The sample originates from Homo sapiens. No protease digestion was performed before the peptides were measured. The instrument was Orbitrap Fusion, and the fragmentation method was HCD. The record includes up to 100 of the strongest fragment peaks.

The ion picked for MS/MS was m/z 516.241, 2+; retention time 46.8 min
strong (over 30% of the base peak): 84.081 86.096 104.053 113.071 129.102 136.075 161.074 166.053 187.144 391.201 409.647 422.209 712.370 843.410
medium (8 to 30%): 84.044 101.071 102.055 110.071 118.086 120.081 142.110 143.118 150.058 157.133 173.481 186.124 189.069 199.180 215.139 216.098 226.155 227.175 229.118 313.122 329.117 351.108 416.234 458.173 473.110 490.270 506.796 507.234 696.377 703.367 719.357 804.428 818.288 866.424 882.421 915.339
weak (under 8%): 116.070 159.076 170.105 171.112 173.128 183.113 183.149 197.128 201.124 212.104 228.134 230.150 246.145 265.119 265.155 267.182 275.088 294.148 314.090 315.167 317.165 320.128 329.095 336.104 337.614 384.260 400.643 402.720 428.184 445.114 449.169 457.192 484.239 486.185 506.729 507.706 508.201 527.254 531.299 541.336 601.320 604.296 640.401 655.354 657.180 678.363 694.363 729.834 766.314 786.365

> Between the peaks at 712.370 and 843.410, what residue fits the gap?
The interval measures 131.040 and matches methionine (M), residue mass 131.040.

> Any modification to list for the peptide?
Yes, report oxidation on M9.

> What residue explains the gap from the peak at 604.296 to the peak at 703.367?
gap=99.071; residue=valine (V); residue mass=99.068

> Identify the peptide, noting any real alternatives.
GMMGKVVYM(ox)
P(correct): 0.99
Other possibilities: none

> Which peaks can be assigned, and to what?
- imm K-NH3, 84.081
- y(1)-CH4SO, 102.055
- imm M, 104.053
- imm Y, 136.075
- a(2), 161.074
- y(1), 166.053
- b(2), 189.069
- y(2)-CH4SO, 265.119
- internal-MGK, 317.165
- y(2), 329.117
- internal-GKVV, 384.260
- internal-MGKV, 416.234
- y(7)^2+, 422.209
- y(3), 428.184
- precursor-CH4SO^2+, 484.239
- precursor-H2O^2+, 507.234
- y(4), 527.254
- b(6), 604.296
- y(5), 655.354
- b(7), 703.367
- y(6), 712.370
- y(7), 843.410
- b(8), 866.424
Probable co-eluting peptide: ILTNVVPKM(ox) (2+), giving b(2) 227.175, y(2) 294.148, y(3) 391.201, y(4) 490.270, b(5) 541.336, b(6) 640.401, y(7) 804.428